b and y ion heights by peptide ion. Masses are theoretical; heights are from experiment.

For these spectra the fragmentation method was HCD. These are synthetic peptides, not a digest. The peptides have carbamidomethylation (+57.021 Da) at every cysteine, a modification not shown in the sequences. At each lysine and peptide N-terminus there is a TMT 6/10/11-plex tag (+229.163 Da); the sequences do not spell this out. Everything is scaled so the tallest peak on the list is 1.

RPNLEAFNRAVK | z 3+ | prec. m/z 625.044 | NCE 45
m/z: 299.187 | I: 0.05 b3^2
m/z: 351.745 | I: 0.06 y4^2
m/z: 355.729 | I: 0.04 b4^2
m/z: 376.276 | I: 1.00 y1
m/z: 386.271 | I: 0.37 b1
m/z: 408.766 | I: 0.03 y5^2
m/z: 420.250 | I: 0.30 b5^2
m/z: 455.769 | I: 0.12 b6^2
m/z: 475.344 | I: 0.28 y2
m/z: 517.819 | I: 0.11 y7^2
m/z: 529.303 | I: 0.05 b7^2
m/z: 546.381 | I: 0.35 y3
m/z: 586.325 | I: 0.10 b8^2
m/z: 597.367 | I: 0.11 b3
m/z: 664.375 | I: 0.08 b9^2
m/z: 710.451 | I: 0.04 b4
m/z: 744.430 | I: 0.24 y11^2
m/z: 839.494 | I: 0.20 b5
m/z: 910.531 | I: 0.10 b6
m/z: 1057.599 | I: 0.05 b7
m/z: 1171.642 | I: 0.13 b8
m/z: 1487.853 | I: 0.05 y11

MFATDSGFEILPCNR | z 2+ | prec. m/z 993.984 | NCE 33
m/z: 175.119 | I: 0.20 y1
m/z: 289.162 | I: 0.07 y2
m/z: 361.211 | I: 0.80 b1
m/z: 508.279 | I: 0.53 b2
m/z: 546.245 | I: 0.73 y4
m/z: 579.316 | I: 0.47 b3
m/z: 659.329 | I: 0.27 y5
m/z: 680.364 | I: 0.27 b4
m/z: 772.413 | I: 0.27 y6
m/z: 795.391 | I: 1.00 b5
m/z: 882.423 | I: 0.13 b6
m/z: 901.456 | I: 0.07 y7
m/z: 939.444 | I: 0.13 b7
m/z: 1086.513 | I: 0.13 b8
m/z: 1105.546 | I: 0.13 y9
m/z: 1192.578 | I: 1.00 y10
m/z: 1215.555 | I: 0.47 b9
m/z: 1307.605 | I: 0.20 y11
m/z: 1328.639 | I: 0.33 b10
m/z: 1408.653 | I: 0.27 y12
m/z: 1441.724 | I: 0.40 b11
m/z: 1479.690 | I: 0.20 y13
m/z: 1626.758 | I: 0.27 y14

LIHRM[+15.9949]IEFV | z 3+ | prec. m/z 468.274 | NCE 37
m/z: 118.086 | I: 0.60 y1
m/z: 265.155 | I: 0.31 y2
m/z: 297.202 | I: 0.07 b3^2
m/z: 343.254 | I: 0.50 b1
m/z: 375.253 | I: 0.52 b4^2
m/z: 448.771 | I: 0.50 b5^2
m/z: 456.338 | I: 0.43 b2
m/z: 505.313 | I: 0.33 b6^2
m/z: 569.834 | I: 1.00 b7^2
m/z: 593.397 | I: 0.12 b3
m/z: 643.368 | I: 0.07 b8^2

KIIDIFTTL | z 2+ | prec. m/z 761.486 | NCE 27
m/z: 233.150 | I: 0.13 y2
m/z: 334.197 | I: 0.06 y3
m/z: 464.815 | I: 0.49 b4^2
m/z: 481.266 | I: 0.04 y4
m/z: 521.357 | I: 0.30 b5^2
m/z: 587.428 | I: 0.03 b1
m/z: 594.891 | I: 0.62 b6^2
m/z: 645.415 | I: 1.00 b7^2
m/z: 695.939 | I: 0.77 b8^2
m/z: 700.512 | I: 0.02 b2
m/z: 813.596 | I: 0.04 b3
m/z: 928.623 | I: 0.06 b4
m/z: 1041.707 | I: 0.08 b5
m/z: 1188.776 | I: 0.11 b6
m/z: 1289.823 | I: 0.04 b7

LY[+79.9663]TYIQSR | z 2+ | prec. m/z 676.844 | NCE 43
m/z: 175.119 | I: 1.00 y1
m/z: 262.151 | I: 0.47 y2
m/z: 343.254 | I: 0.55 b1
m/z: 390.210 | I: 0.43 y3
m/z: 503.294 | I: 0.22 y4
m/z: 586.284 | I: 0.41 b2
m/z: 666.357 | I: 0.17 y5
m/z: 687.332 | I: 0.65 b3
m/z: 767.405 | I: 0.16 y6
m/z: 850.395 | I: 0.60 b4
m/z: 963.479 | I: 0.18 b5
m/z: 1010.434 | I: 0.12 y7
m/z: 1091.538 | I: 0.03 b6

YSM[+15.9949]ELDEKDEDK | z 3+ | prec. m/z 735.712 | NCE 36
m/z: 246.155 | I: 0.02 y2^2
m/z: 376.276 | I: 0.88 y1
m/z: 393.234 | I: 0.37 b1
m/z: 480.266 | I: 0.16 b2
m/z: 491.303 | I: 0.18 y2
m/z: 546.819 | I: 0.26 y5^2
m/z: 611.340 | I: 1.00 y6^2
m/z: 620.345 | I: 0.38 y3
m/z: 668.853 | I: 0.11 y7^2
m/z: 725.396 | I: 0.21 y8^2
m/z: 735.881 | I: 0.98 b8^2
m/z: 756.344 | I: 0.06 b4
m/z: 789.917 | I: 0.15 y9^2
m/z: 793.395 | I: 0.07 b9^2
m/z: 869.428 | I: 0.04 b5
m/z: 906.951 | I: 0.05 y11^2
m/z: 915.429 | I: 0.11 b11^2
m/z: 1221.673 | I: 0.03 y6

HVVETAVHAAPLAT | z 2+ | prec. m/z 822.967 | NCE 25
m/z: 367.229 | I: 0.03 b1
m/z: 401.239 | I: 0.26 y4
m/z: 466.298 | I: 0.03 b2
m/z: 472.277 | I: 0.08 y5
m/z: 551.814 | I: 0.31 b8^2
m/z: 587.333 | I: 0.51 b9^2
m/z: 622.851 | I: 1.00 b10^2
m/z: 671.377 | I: 0.05 b11^2
m/z: 680.373 | I: 0.05 y7
m/z: 727.919 | I: 0.23 b12^2
m/z: 763.438 | I: 0.38 b13^2
m/z: 795.456 | I: 0.03 b5
m/z: 866.493 | I: 0.08 b6
m/z: 965.562 | I: 0.21 b7
m/z: 1102.621 | I: 0.08 b8
m/z: 1173.658 | I: 0.10 b9
m/z: 1179.637 | I: 0.03 y12
m/z: 1244.695 | I: 0.18 b10

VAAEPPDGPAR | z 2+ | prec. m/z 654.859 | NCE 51
m/z: 175.119 | I: 0.51 y1
m/z: 246.156 | I: 0.03 y2
m/z: 329.239 | I: 0.47 b1
m/z: 343.209 | I: 0.06 y3
m/z: 400.230 | I: 1.00 y4
m/z: 400.276 | I: 0.43 b2
m/z: 455.225 | I: 0.04 y9^2
m/z: 471.313 | I: 0.37 b3
m/z: 515.257 | I: 0.02 y5
m/z: 600.355 | I: 0.24 b4
m/z: 612.310 | I: 0.03 y6
m/z: 697.408 | I: 0.01 b5
m/z: 709.363 | I: 0.10 y7

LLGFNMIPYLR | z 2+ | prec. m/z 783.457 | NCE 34
m/z: 175.119 | I: 0.58 y1
m/z: 288.203 | I: 0.06 y2
m/z: 343.254 | I: 1.00 b1
m/z: 451.266 | I: 0.02 y3
m/z: 456.338 | I: 0.54 b2
m/z: 513.360 | I: 0.22 b3
m/z: 548.319 | I: 0.54 y4
m/z: 660.428 | I: 0.17 b4
m/z: 661.403 | I: 0.13 y5
m/z: 774.471 | I: 0.61 b5
m/z: 792.444 | I: 0.12 y6
m/z: 905.512 | I: 0.75 b6
m/z: 906.487 | I: 0.36 y7
m/z: 1018.596 | I: 0.70 b7
m/z: 1053.555 | I: 0.12 y8
m/z: 1110.576 | I: 0.61 y9
m/z: 1115.648 | I: 0.02 b8
m/z: 1223.661 | I: 0.66 y10
m/z: 1278.712 | I: 0.08 b9
m/z: 1391.796 | I: 0.10 b10

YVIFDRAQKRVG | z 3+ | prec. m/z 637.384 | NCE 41
m/z: 331.209 | I: 0.07 y3
m/z: 393.234 | I: 0.55 b1
m/z: 444.285 | I: 0.12 y6^2
m/z: 492.302 | I: 0.58 b2
m/z: 512.295 | I: 0.15 b6^2
m/z: 522.335 | I: 1.00 y7^2
m/z: 605.386 | I: 0.51 b3
m/z: 709.925 | I: 0.09 y10^2
m/z: 752.454 | I: 0.15 b4
m/z: 759.459 | I: 0.15 y11^2
m/z: 790.472 | I: 0.08 b9^2
m/z: 816.525 | I: 0.13 y5
m/z: 867.481 | I: 0.79 b5
m/z: 887.562 | I: 0.29 y6

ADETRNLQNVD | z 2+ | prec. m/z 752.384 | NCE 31
m/z: 401.716 | I: 0.07 b5^2
m/z: 458.738 | I: 0.14 b6^2
m/z: 515.280 | I: 0.14 b7^2
m/z: 579.309 | I: 0.29 b8^2
m/z: 636.331 | I: 1.00 b9^2
m/z: 646.325 | I: 0.14 b4
m/z: 685.865 | I: 0.93 b10^2
m/z: 858.443 | I: 0.07 y7

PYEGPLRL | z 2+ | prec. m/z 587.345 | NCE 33
m/z: 132.102 | I: 0.12 y1
m/z: 288.203 | I: 0.03 y2
m/z: 327.223 | I: 0.02 b1
m/z: 490.286 | I: 0.17 b2
m/z: 498.340 | I: 0.05 y4
m/z: 521.798 | I: 1.00 b7^2
m/z: 555.361 | I: 0.89 y5
m/z: 619.329 | I: 0.84 b3
m/z: 676.350 | I: 0.53 b4
m/z: 684.404 | I: 0.07 y6
m/z: 847.467 | I: 0.07 y7
m/z: 886.487 | I: 0.23 b6

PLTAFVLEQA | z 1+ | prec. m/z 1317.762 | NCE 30
m/z: 440.307 | I: 0.26 b2
m/z: 541.355 | I: 0.37 b3
m/z: 612.392 | I: 0.58 b4
m/z: 759.460 | I: 0.96 b5
m/z: 858.529 | I: 1.00 b6
m/z: 971.613 | I: 0.48 b7
m/z: 1100.655 | I: 0.40 b8
m/z: 1228.714 | I: 0.19 b9